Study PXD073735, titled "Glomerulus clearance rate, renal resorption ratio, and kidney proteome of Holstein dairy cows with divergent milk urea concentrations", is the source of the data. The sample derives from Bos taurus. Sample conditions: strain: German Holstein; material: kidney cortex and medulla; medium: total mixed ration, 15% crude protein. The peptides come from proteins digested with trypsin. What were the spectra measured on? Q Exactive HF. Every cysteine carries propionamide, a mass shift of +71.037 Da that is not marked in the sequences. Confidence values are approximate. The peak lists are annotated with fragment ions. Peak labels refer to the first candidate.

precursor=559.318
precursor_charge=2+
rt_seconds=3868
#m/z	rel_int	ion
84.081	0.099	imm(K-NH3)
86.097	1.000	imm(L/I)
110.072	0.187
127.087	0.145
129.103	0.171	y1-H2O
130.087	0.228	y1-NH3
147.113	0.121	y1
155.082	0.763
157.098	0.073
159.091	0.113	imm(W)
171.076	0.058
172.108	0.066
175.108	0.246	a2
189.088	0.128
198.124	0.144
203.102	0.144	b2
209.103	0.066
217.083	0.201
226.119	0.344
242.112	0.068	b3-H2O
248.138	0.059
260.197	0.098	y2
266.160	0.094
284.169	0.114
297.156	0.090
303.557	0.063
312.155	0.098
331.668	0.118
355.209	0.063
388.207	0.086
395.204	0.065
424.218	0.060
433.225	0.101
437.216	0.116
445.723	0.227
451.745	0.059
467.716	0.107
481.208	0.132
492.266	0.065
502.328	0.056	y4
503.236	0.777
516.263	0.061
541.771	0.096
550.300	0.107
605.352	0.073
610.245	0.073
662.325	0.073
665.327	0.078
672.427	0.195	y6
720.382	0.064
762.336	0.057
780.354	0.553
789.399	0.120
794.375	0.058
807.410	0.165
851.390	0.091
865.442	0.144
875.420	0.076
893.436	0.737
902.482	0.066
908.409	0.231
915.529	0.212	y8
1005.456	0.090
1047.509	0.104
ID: TTGWGILEIK
Probability correct: 0.99
Elemental formula: C52H84N12O15
Backbone bonds with an ion: 5 of 9
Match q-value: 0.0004